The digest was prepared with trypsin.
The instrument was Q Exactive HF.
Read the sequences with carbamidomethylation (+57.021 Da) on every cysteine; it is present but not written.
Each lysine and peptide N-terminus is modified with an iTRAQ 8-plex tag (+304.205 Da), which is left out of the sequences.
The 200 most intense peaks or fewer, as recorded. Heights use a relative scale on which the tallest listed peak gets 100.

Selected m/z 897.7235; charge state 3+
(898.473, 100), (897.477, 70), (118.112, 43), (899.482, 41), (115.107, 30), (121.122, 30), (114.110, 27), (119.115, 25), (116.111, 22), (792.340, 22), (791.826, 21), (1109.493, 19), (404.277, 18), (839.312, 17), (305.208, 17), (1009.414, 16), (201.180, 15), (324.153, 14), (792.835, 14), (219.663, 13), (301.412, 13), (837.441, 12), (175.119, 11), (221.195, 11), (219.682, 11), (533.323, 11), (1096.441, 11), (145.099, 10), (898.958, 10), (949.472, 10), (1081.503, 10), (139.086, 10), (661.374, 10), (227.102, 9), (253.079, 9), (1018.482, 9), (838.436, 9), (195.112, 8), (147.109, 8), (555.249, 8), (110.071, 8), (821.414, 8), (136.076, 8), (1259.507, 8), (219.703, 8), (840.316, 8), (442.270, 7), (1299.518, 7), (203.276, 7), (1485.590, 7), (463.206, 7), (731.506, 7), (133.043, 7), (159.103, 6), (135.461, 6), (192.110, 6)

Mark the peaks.
114.110 = reporter ion | 115.107 = reporter ion | 116.111 = reporter ion | 118.112 = reporter ion | 119.115 = reporter ion | 121.122 = reporter ion | 133.043 = imm. C(cam) | 136.076 = imm. Y | 175.119 = y1 | 324.153 = int PPE | 404.277 = b1 | 463.206 = y3 | 533.323 = b2 | 661.374 = b3 | 791.826 = y13++ | 821.414 = b4 | 839.312 = y6 | 840.316 = y6 iso1 | 949.472 = b5 | 1009.414 = y8 | 1081.503 = a6 | 1096.441 = y9 | 1109.493 = b6 | 1259.507 = y10 | 1485.590 = y12

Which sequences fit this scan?
VEQCQCPPEYSGLSCEQCR 0.99

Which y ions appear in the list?
y1, y3, y6, y8, y9, y10, y12 and y13.

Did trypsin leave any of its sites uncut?
It has none.